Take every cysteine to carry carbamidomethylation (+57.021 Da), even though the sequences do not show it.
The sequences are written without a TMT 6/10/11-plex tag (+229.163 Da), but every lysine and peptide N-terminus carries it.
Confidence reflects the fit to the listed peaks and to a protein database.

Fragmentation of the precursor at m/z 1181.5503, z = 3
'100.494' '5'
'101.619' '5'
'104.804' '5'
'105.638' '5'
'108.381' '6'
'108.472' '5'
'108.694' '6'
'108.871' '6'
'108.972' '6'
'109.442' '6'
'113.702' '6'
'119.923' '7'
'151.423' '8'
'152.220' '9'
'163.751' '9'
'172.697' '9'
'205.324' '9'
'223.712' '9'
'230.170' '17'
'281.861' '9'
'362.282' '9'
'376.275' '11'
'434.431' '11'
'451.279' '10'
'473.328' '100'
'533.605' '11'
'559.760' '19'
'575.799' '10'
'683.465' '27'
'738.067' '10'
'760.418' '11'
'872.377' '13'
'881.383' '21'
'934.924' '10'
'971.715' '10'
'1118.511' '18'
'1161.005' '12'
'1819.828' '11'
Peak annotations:
y1 +K: 376.275
y2 +P: 473.328
y4 +PL: 683.465
b7: 1118.511
b7^2: 559.760
whole tag: 230.170
Call: TREEEEDSTM(+15.99)EAGDQVSEDTVEM(+15.99)PLPK, possible
Measured neutral mass: 3541.629 Da

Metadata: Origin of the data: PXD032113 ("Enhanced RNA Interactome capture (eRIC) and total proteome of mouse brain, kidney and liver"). Sample origin: Mus musculus. Conditions of this sample: strain: C57BL/6J; genotype: wild type. Peptides were produced with trypsin as the protease. The mass spectrometer was Orbitrap Fusion Lumos.